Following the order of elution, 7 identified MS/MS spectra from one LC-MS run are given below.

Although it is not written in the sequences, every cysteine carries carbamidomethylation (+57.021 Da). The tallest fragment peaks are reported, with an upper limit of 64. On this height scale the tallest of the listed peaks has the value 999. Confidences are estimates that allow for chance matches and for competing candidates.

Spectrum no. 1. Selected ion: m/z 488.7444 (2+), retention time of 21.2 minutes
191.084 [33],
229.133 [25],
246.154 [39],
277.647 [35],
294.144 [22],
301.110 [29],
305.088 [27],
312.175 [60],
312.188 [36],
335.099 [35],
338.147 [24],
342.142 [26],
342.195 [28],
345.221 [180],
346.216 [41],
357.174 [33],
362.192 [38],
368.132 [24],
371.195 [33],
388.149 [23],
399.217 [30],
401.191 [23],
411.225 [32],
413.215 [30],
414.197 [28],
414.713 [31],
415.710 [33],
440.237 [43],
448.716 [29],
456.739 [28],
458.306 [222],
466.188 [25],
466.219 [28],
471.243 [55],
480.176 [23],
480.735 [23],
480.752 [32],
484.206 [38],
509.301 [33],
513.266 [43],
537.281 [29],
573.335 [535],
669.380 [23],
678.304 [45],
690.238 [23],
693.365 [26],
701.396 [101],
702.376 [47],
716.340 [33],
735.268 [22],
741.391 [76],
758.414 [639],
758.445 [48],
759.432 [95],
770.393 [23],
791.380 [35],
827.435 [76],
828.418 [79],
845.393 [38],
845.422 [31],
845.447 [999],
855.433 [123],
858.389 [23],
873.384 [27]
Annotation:
246.15 y2 +AR
345.22 y3 +V
458.31 y4 +L
573.34 y5 +D
701.40 y6 +Q
758.41 y7 +G
845.45 y8 +S
229.13 y2-17
342.20 y6-18^2+
741.39 y7-17
371.20 y7-17^2+
827.44 y8-18
828.42 y8-17
414.71 y8-17^2+
191.08 a2
357.17 int. QDL
388.15 int. SGQD
414.20 int. GQDL
Proposed sequence: MSGQDLVAR - very strong

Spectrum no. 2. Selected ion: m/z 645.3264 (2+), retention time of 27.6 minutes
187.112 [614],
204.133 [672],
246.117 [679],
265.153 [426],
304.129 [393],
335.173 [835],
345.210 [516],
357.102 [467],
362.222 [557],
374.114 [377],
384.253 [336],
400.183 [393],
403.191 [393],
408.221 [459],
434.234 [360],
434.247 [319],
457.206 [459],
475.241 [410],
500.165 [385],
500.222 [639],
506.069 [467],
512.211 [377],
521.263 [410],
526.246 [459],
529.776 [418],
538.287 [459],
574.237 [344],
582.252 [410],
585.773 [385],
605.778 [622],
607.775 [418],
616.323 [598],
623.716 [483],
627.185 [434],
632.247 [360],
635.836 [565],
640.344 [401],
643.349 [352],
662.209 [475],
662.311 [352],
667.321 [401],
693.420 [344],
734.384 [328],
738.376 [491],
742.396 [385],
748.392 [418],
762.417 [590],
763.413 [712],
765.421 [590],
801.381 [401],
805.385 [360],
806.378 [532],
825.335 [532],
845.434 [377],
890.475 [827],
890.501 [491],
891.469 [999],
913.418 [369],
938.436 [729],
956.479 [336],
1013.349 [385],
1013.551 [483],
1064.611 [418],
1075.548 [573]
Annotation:
204.13 y2 +GK
335.17 y3 +M
434.25 y4 +V
762.42 y7 +TNL
890.48 y9 +GA
1075.55 y11 +GQ
538.29 y11^2+
400.18 b4
457.21 b5 +G
408.22 y8-18^2+
529.78 y11-17^2+
Proposed sequence: DVGQGATNLVMGK - very strong

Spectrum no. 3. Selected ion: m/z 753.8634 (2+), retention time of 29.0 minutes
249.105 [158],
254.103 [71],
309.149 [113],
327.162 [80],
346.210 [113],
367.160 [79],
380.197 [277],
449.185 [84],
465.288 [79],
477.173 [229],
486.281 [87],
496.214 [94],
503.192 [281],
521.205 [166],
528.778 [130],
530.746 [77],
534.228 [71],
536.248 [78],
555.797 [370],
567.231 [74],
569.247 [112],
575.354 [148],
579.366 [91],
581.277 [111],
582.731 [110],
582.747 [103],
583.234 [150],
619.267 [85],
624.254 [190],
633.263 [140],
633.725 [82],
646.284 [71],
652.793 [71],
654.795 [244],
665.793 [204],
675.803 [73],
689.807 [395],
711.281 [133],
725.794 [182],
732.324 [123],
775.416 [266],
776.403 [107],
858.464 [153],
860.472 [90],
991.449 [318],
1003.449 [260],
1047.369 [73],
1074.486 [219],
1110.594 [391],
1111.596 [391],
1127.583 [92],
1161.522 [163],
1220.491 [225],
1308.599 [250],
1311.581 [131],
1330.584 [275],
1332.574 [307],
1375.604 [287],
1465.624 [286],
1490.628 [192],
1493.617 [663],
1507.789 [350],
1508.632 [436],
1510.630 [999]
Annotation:
249.11 y2 +TE
732.32 y7
1003.45 y9 +DR
1074.49 y10 +A
1161.52 y11 +S
1308.60 y12 +F
654.80 y12^2+
346.21 b3 +VVF
775.42 b7
528.78 b10^2+ +PPS
1127.58 b11 +A
646.28 y12-17^2+
Proposed sequence: VVFSADRPPSAMTE - very strong

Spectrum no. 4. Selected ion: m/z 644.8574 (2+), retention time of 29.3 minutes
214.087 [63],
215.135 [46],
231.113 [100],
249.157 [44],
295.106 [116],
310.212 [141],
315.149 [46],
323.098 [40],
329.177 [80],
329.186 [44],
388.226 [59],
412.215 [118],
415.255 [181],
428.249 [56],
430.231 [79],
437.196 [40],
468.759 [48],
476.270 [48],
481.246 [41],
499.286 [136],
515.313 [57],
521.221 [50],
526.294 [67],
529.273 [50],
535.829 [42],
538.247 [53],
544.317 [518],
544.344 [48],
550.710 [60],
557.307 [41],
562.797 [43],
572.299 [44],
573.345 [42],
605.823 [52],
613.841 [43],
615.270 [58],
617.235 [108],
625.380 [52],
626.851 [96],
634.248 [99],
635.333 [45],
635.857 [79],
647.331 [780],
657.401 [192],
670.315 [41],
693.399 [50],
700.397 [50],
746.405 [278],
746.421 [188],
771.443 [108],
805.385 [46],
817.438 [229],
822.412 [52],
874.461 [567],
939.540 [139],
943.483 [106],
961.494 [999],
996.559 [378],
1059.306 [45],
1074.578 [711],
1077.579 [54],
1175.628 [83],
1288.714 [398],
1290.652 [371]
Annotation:
476.27 y4
647.33 y6 +GN
746.41 y7 +V
817.44 y8 +A
874.46 y9 +G
961.49 y10 +S
481.25 y10^2+
1074.58 y11 +L
1175.63 y12 +T
415.26 b4
572.30 y5-18
943.48 y10-18
529.27 y11-17^2+
310.21 b3-18
635.86 precursor-18^2+
1288.71 precursor
Proposed sequence: LTLSGAVGNQ[Deamidated]SIK - strong; LTLSGAVGN[Deamidated]QSIK - very weak
Too few site-determining ions to place the modification firmly.

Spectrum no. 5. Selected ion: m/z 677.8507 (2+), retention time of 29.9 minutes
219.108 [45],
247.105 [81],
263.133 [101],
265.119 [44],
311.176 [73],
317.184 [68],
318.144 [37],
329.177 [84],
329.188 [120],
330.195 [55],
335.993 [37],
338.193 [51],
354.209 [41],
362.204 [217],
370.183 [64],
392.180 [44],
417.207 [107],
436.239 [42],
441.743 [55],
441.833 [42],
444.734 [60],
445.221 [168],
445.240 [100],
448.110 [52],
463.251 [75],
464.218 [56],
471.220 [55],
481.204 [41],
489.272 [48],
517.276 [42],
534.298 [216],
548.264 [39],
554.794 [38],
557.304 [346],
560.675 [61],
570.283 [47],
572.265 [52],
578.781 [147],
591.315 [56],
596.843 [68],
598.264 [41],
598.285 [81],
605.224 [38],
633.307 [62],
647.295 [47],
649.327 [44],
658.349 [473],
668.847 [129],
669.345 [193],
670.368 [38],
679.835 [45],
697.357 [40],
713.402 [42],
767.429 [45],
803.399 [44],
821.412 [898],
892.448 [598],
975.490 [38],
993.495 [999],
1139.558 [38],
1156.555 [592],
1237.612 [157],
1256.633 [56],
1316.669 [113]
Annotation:
329.19 y3 +GPR
557.30 y5 +LD
658.35 y6 +T
821.41 y7 +Y
892.45 y8 +A
993.50 y9 +T
1156.56 y10 +Y
578.78 y10^2+
362.20 b3 +VVY
463.25 b4 +T
534.30 b5 +A
697.36 b6 +Y
803.40 y7-18
975.49 y9-18
1237.61 y11-18
445.24 b4-18
668.85 precursor-18^2+
669.35 precursor-17^2+
247.11 int. YT-18
265.12 int. YT
Proposed sequence: VVYTAYTLDGPR - very strong

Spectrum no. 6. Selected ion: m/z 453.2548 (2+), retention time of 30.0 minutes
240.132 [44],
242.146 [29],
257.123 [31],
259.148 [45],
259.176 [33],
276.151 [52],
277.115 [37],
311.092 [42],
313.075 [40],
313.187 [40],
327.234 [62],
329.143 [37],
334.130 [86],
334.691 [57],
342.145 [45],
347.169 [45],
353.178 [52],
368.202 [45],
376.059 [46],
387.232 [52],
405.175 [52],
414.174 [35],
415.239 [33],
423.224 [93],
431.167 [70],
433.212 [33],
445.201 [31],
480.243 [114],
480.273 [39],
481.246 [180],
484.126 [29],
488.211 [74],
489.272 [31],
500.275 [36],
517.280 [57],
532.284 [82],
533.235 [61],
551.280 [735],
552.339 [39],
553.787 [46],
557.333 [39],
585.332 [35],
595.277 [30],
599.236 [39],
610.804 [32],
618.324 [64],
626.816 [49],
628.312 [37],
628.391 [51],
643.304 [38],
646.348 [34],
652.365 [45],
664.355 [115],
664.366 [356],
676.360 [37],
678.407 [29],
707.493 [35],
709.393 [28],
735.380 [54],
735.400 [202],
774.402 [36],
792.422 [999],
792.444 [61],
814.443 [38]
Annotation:
276.15 y2 +EK
423.22 y3 +F
480.24 y4 +G
551.28 y5 +A
664.37 y6 +L
735.40 y7 +A
368.20 y7^2+
792.42 y8 +G
242.15 b3 +LGA
646.35 y6-18
774.40 y8-18
277.12 int. FE
313.19 int. GALA
405.18 int. AGFE
Proposed sequence: LGALAGFEK - very strong

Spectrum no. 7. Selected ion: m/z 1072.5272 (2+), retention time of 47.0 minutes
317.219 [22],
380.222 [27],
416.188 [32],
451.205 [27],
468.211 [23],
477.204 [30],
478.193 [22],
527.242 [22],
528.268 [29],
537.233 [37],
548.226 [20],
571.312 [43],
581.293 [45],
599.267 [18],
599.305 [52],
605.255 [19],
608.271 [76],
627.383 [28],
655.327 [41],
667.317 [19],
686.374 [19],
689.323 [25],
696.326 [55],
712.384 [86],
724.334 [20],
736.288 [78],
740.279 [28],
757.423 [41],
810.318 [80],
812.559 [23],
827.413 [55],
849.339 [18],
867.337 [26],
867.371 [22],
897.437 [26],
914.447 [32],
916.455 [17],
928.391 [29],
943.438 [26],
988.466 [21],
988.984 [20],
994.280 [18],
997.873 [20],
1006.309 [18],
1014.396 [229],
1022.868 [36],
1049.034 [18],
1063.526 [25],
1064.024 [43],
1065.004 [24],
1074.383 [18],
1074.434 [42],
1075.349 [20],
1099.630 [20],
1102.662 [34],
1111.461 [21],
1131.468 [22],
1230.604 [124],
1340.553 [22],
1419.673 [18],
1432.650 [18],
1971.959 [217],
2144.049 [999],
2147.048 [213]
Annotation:
317.22 y3 +GLK
627.38 y7
1230.60 y12
1432.65 y14 +DS
1971.96 y19
599.31 b6
712.38 b7 +I
827.41 b8 +D
914.45 b9 +S
468.21 b5-18
581.29 b6-18
571.31 a6
1063.53 precursor-18^2+
1064.02 precursor-17^2+
2144.05 precursor
655.33 int. PTDIID
Proposed sequence: ATPTDIIDSPFDDEPGGVGLK - strong

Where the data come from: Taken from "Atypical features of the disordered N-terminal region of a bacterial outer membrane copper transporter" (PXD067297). The sample under study is from Caulobacter vibrioides NA1000. Sample conditions: strain: NA1000; medium: PYE. Enzyme used for proteolysis: trypsin. Instrument of acquisition: timsTOF Pro.